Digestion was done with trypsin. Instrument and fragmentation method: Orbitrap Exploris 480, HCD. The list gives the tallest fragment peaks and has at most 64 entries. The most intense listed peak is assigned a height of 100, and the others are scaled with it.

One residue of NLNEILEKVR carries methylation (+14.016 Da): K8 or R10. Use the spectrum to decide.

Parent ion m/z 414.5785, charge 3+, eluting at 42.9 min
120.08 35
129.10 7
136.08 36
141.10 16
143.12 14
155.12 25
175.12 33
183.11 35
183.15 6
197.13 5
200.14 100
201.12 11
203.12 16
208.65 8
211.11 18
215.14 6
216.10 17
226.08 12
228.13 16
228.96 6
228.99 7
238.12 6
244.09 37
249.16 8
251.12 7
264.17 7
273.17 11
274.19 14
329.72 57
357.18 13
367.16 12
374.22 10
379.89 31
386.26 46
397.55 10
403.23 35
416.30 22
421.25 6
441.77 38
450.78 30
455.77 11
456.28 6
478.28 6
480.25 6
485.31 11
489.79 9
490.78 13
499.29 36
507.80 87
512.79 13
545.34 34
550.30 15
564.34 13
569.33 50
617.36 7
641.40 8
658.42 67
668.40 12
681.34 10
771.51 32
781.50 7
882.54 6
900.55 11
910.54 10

When tested against y1 at 175.12 and y2 at 274.19, the placement at K8 holds and the placement at R10 does not. The modification resides on K8; written in full, NLNEILEK[+14.0157]VR.

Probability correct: 90%
Interpreted peaks: 175.12 y1 +R | 274.19 y2 +V | 416.30 y3 +K[+14.0157] | 208.65 y3^2 | 545.34 y4 +E | 273.17 y4^2 | 658.42 y5 +L | 329.72 y5^2 | 771.51 y6 +I | 386.26 y6^2 | 900.55 y7 +E | 450.78 y7^2 | 507.80 y8^2 +N | 564.34 y9^2 +L | 228.13 b2 +NL | 264.17 y4-18^2 | 641.40 y5-17 | 882.54 y7-18 | 441.77 y7-18^2 | 499.29 y8-17^2 | 211.11 b2-17 | 200.14 a2 | 216.10 internal NE-28 | 226.08 internal NE-18 | 244.09 internal NE | 357.18 internal LNE